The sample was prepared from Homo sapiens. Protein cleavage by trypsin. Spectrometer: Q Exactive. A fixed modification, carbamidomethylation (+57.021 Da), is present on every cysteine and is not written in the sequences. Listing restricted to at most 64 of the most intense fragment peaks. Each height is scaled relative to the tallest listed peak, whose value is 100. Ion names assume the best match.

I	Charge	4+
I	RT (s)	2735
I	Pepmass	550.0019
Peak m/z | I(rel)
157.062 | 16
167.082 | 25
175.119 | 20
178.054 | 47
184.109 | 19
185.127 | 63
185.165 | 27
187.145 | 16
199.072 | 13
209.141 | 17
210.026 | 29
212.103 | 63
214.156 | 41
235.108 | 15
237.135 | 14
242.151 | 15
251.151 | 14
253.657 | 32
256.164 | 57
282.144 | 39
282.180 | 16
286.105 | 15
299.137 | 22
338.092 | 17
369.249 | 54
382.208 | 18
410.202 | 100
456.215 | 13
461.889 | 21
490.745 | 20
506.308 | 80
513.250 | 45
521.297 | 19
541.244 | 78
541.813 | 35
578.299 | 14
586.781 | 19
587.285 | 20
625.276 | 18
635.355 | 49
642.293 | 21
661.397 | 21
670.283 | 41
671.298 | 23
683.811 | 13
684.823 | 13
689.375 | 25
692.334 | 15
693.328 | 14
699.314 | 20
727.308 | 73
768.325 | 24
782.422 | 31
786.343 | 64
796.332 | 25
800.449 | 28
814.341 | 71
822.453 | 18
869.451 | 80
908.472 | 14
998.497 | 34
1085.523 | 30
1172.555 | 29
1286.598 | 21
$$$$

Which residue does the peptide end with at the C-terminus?
That is arginine (R).

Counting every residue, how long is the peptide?
19 residues long.

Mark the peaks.
410.20 = b3 | 869.45 = y7 | 506.31 = y4 | 541.24 = b4 | 727.31 = b6 | 814.34 = b7 | 786.34 = a7 | 185.13 = y1 | 212.10 = PN internal | 256.16 = y2 | 369.25 = y3 | 635.36 = y5 | 513.25 = a4 | 670.28 = b5 | 282.14 = b2 | 998.50 = y8 | 253.66 = y4^2 | 782.42 = y6 | 1085.52 = y9 | 1172.56 = y10 | 796.33 = b7-H2O | 299.14 = SPN internal | 461.89 = y12^3 | 642.29 = a5 | 1286.60 = y11 | 699.31 = a6 | 490.75 = y8-H2O^2 | 587.29 = y10^2+i | 586.78 = y10^2 | 184.11 = PN-CO internal | 382.21 = a3 | 692.33 = y12^2 | 235.11 = SF internal | 251.15 = HI internal | 683.81 = y12-NH3^2

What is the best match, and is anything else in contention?
R(+10.01)DQMEGSPNSSESFEHIAR(+10.01), 0.99

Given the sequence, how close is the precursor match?
The calculated m/z is 550.0015, so the error is +0.7 ppm.

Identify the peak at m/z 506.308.
At m/z 506.308: y4, corresponding to the last 4 residues (HIAR), charge 1+.

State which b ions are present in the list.
b2, b3, b4, b5, b6 and b7.